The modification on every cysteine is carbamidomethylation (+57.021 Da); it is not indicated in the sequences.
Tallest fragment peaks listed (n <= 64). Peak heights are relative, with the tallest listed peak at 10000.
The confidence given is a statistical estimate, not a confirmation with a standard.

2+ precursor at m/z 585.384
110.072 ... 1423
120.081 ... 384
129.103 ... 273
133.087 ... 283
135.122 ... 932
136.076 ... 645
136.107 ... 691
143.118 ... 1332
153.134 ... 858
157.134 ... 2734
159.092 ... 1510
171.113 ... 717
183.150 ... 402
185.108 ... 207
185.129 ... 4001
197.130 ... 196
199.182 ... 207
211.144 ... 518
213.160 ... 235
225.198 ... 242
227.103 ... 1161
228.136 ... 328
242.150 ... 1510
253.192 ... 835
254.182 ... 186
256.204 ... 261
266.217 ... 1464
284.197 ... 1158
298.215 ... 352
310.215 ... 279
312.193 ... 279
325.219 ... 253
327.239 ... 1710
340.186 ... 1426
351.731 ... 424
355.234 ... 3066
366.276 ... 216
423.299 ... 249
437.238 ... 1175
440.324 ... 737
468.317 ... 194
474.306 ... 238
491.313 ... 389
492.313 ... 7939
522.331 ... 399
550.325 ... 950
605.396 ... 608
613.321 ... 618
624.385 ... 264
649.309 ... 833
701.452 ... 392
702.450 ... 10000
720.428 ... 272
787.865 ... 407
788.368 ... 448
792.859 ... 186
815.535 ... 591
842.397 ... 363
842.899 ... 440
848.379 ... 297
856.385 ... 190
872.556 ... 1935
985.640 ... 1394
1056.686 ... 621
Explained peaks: y1 153.13; y2 266.22; y4 492.31; y5 605.40; y6 702.45; y6^2+ 351.73; y7 815.54; y8 872.56; y9 985.64; y10 1056.69; b2 185.13; b3 298.22; b4 355.23; b5 468.32; y1-H2O 135.12; y1-NH3 136.11; y4-H2O 474.31; a2 157.13; a4 327.24; a5 440.32; internal LG-CO 143.12; internal LG 171.11; internal IP-CO 183.15; internal IP 211.14; internal PE 227.10; internal ALG 242.15; internal LGI 284.20; internal LPE 340.19; internal PLPE 437.24; internal PLPEI 550.33
Likeliest peptide: IALGIPLPEIK[+6.0201], 99%
Protein match: Carbamoyl-phosphate synthase [ammonia], mitochondrial (Cps1, Q8C196)
Residues: 741-751

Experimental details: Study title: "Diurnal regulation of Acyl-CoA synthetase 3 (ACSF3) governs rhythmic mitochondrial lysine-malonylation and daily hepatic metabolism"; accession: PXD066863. Taxon: Mus musculus. Recorded for this sample: material: liver; genotype: Acsf3 knockdown (sh-Acsf3); time: 21 hour; extract: anti-malonyl-lysine antibody enrichment; spike-in: heavy SILAC liver reference mix. Digestion enzyme: trypsin. MS2 spectra: HCD, acquired on Orbitrap Exploris 480.